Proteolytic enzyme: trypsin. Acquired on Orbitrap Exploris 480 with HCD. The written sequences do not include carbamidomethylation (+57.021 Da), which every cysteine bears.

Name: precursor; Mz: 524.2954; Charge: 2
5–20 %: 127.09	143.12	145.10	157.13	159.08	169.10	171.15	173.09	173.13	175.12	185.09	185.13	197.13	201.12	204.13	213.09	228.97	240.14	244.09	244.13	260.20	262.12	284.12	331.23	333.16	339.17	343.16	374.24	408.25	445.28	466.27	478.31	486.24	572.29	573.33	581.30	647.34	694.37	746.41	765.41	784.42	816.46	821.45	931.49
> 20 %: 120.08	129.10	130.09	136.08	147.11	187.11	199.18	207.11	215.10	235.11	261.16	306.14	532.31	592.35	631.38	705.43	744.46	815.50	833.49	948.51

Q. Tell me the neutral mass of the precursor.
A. Applying (m/z − 1.00728) × 2 yields 1046.576 Da.

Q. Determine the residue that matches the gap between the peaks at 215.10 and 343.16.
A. Spacing 128.06 -> glutamine (Q), residue mass 128.06.

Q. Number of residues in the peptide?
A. Length: 9 residues.

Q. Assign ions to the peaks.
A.
129.10,y1-H2O
147.11,y1
120.08,imm F
948.51,y8
592.35,y5
187.11,a2
705.43,y6
130.09,y1-NH3
215.10,b2
833.49,y7
816.46,y7-NH3
260.20,y2
333.16,int. NFA
478.31,y4
343.16,b3
331.23,y3
931.49,y8-NH3

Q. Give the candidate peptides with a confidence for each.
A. VDQINFALK
How sure: 0.99
Next best: none close

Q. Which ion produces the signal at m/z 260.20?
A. Identity of m/z 260.20: y2 - the last 2 residues (LK), charge 1+.

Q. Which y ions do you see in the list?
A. y1, y2, y3, y4, y5, y6, y7 and y8.